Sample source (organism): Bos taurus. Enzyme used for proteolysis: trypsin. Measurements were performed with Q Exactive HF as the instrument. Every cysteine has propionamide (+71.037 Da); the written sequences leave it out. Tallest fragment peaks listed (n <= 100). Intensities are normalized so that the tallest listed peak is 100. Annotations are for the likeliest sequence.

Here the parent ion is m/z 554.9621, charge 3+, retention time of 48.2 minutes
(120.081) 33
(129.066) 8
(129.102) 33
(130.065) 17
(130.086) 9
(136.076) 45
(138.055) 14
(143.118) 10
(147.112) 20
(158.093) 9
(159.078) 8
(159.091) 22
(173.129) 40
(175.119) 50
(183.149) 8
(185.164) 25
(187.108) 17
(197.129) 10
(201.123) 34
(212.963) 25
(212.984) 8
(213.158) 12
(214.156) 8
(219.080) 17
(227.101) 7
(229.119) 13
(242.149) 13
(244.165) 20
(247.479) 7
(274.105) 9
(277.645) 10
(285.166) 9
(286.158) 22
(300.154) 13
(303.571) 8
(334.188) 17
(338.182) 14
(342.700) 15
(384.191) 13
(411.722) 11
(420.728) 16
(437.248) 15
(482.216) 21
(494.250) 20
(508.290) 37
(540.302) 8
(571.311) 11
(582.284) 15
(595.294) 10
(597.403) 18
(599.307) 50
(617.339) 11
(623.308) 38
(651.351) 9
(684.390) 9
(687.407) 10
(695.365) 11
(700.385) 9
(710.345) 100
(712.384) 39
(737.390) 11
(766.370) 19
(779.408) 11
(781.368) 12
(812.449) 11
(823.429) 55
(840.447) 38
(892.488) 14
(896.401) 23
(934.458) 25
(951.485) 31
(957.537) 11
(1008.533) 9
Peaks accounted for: 175.119 -> y1 +R; 338.182 -> y2 +Y; 437.248 -> y3 +V; 508.290 -> y4 +A; 623.308 -> y5 +D; 710.345 -> y6 +S; 823.429 -> y7 +I; 951.485 -> y8 +Q; 285.166 -> b2 +QR; 599.307 -> b4 +QW; 300.154 -> b4^2+; 712.384 -> b5 +I; 840.447 -> b6 +Q; 420.728 -> b6^2+; 158.093 -> y1-17; 934.458 -> y8-17; 582.284 -> b4-17; 695.365 -> b5-17; 411.722 -> b6-18^2+; 571.311 -> a4; 684.390 -> a5; 812.449 -> a6; 173.129 -> internal-IS-28; 201.123 -> internal-IS; 214.156 -> internal-IQ-28; 242.149 -> internal-IQ; 274.105 -> internal-SDA; 136.076 -> immonium Y; 159.091 -> immonium W
Top hit: QRQWIQISDAVYR
Confidence: confident
Formula: C74H115N23O21 | Precursor error: +0.4 ppm | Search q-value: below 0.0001 | Residues whose order the peaks leave open: Q1-R2, Q3-W4